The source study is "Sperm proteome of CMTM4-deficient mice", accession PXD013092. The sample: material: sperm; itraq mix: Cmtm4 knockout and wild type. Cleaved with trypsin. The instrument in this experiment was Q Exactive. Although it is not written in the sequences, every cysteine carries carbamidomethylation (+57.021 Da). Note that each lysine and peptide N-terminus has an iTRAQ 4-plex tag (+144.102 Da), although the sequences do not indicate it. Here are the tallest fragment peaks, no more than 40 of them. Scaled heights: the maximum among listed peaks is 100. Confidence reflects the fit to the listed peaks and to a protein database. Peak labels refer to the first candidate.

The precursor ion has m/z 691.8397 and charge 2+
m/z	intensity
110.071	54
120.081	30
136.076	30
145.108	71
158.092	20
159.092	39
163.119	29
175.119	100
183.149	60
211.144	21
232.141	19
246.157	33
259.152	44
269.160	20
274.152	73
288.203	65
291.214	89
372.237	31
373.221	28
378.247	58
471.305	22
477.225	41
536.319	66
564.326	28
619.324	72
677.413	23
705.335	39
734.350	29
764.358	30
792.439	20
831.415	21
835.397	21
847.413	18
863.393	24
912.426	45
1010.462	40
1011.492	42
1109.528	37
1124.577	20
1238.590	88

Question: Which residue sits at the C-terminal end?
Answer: Arginine [R].

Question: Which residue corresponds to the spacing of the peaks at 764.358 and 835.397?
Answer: Between the peaks lies a gap of 71.039, matching alanine (A), for which the residue mass is 71.037.

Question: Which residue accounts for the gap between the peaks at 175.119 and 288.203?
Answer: Here the gap is 113.084, a match for leucine or isoleucine (L/I) with its residue mass of 113.084.

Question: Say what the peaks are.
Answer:
y1 175.119
y2 288.203
y5 619.324
y6 734.350
y7 863.393
y8 1010.462
y9 1109.528
b1 274.152
b2 373.221
b5 764.358
b6 835.397
y1-NH3 158.092
a1 246.157
immonium F 120.081
cleaved tag 145.108

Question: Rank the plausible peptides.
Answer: EVFEDAMEIR 99%

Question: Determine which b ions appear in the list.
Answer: b1, b2, b5 and b6.

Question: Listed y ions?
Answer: y1, y2, y5, y6, y7, y8 and y9.